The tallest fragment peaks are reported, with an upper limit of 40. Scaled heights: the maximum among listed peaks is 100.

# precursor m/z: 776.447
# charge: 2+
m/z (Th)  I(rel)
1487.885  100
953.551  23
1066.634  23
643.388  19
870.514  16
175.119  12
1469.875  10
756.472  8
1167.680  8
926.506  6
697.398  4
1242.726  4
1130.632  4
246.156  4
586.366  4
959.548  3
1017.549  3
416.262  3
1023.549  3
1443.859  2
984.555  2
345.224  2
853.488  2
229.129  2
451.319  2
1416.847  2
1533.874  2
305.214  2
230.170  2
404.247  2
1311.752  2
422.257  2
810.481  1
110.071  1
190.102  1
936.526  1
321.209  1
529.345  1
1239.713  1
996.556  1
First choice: [+304.2071]-TLM[+31.9898]NLGGLAVAR [85%]
Modified residues: a TMTpro tag on the N-terminus and dioxidation on M3
Molecular formula: C60[13C]7H119N17[15N]2O20S
Backbone bonds with an ion: 9 of 11
Organism: Mus musculus
Measured neutral mass: 1550.879 Da
Order not fixed by the main ion series: T1-M3
Matched peaks: 175.119 y1 | 229.129 y2-NH3 | 246.156 y2 | 305.214 cleaved tag | 345.224 y3 | 416.262 y4 | 529.345 y5 | 586.366 y6 | 643.388 y7 | 756.472 y8 | 853.488 y9-NH3 | 870.514 y9 | 1023.549 b7

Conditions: Sample species: Mus musculus. Conditions of this sample: strain: C57BL/6J; genotype: wild type; mixed in run: ages 6, 15, 24 and 30 months. Protein cleavage by trypsin. The instrument used was Orbitrap Fusion Lumos.